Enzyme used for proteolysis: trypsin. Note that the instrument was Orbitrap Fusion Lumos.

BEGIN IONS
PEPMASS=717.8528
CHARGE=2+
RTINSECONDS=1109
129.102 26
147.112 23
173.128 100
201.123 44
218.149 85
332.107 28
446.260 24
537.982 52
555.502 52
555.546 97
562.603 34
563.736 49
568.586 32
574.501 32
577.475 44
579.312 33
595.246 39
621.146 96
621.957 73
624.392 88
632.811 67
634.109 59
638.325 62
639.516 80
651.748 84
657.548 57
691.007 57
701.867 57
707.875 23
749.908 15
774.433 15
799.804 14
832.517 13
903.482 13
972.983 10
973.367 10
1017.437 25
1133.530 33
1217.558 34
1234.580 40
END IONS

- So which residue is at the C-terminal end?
  The residue is lysine (K).

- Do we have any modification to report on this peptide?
  No, none to report.

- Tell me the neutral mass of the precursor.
  Computed: 1433.691 Da. Method: (m/z − 1.00728) × 2.

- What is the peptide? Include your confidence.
  SLTDDEKAELDAK
P(correct): 0.99

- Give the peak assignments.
  129.102 (y1-H2O), 147.112 (y1), 173.128 (a2), 201.123 (b2), 218.149 (y2), 332.107 (internal TDD), 446.260 (y4), 774.433 (y7), 903.482 (y8), 1133.530 (y10), 1217.558 (b11), 1234.580 (y11)